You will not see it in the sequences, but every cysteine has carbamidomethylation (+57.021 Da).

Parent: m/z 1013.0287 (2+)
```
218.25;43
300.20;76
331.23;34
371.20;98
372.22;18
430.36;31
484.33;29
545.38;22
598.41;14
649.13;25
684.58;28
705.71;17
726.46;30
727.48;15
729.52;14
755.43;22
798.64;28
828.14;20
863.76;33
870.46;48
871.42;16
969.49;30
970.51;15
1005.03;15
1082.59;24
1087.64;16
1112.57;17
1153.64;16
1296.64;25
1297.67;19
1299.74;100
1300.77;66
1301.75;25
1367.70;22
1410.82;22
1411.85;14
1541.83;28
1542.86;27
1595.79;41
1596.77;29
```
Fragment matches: [(218.25, "y2"), (331.23, "y3"), (430.36, "y4"), (545.38, "y5"), (729.52, "y7"), (1087.64, "y10"), (1299.74, "y12"), (1541.83, "y14"), (828.14, "y15^2"), (863.76, "y16^2"), (300.20, "b3"), (371.20, "b4"), (484.33, "b5"), (598.41, "b6"), (726.46, "b7"), (1296.64, "b12"), (649.13, "b12^2"), (1367.70, "b13"), (684.58, "b13^2"), (1595.79, "b15"), (798.64, "b15^2"), (1410.82, "y13-17"), (1153.64, "a11"), (372.22, "b4 isotope"), (727.48, "b7 isotope"), (1297.67, "b12 isotope"), (1300.77, "y12 isotope"), (1411.85, "y13-17 isotope"), (1542.86, "y14 isotope"), (1596.77, "b15 isotope")]
Leading candidate: DAIALNQPDKDDAIDVLAK (confident)
Modified residues: none
Theoretical neutral mass: 2024.0426 Da
Precursor error: +0.1 ppm
Bond coverage: 12 of 18
Residues the ladder does not order: D1-I3, P8-D9, K10-D12, A18-K19

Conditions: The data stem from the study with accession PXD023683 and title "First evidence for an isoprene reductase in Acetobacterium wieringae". Sample conditions: organism: enrichment culture (Acetobacterium wieringae and Comamonas sp.); material: cells; medium: H2/bicarbonate minimal medium; treatment: isoprene; time: 10 days. The protease used was trypsin. Spectra from Orbitrap Fusion Lumos, fragmentation method HCD. Fragment tolerance: 0.5 m/z.